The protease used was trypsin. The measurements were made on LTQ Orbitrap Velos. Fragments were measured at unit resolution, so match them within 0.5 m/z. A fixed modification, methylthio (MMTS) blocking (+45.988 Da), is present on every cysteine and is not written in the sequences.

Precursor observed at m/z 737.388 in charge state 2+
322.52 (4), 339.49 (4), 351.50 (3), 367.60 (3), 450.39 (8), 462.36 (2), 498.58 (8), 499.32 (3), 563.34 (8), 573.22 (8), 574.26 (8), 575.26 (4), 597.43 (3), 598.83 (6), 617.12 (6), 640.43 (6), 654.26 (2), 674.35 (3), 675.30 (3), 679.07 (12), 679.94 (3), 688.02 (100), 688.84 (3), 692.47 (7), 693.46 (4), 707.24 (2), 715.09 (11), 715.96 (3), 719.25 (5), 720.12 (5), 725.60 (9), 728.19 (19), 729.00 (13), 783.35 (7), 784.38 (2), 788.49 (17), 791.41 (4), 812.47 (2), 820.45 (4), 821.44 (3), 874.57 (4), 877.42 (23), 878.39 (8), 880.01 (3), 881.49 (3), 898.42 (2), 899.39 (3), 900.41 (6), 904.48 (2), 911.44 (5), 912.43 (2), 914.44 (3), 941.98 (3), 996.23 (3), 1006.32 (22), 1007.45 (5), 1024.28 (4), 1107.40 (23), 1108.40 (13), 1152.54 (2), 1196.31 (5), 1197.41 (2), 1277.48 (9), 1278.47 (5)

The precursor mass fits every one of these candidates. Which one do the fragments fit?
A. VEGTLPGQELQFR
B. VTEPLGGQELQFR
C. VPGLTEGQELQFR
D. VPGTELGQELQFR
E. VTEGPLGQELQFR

The answer is C. Number of matched b and y ions: 12 for A, 13 for B, 16 for C, 13 for D and 13 for E.

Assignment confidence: very high
Ions assigned:
563.34: y4
597.43: b6
654.26: b7
674.35: y5-H2O
675.30: y5-NH3
679.07: y12-H2O++
688.02: y12++
692.47: y5
693.46: y5 isotope
728.19: precursor-H2O++
820.45: y6
821.44: y6 isotope
877.42: y7
878.39: y7 isotope
911.44: b9
912.43: b9 isotope
1006.32: y8
1107.40: y9
1108.40: y9 isotope
1152.54: b11
1277.48: y11
1278.47: y11 isotope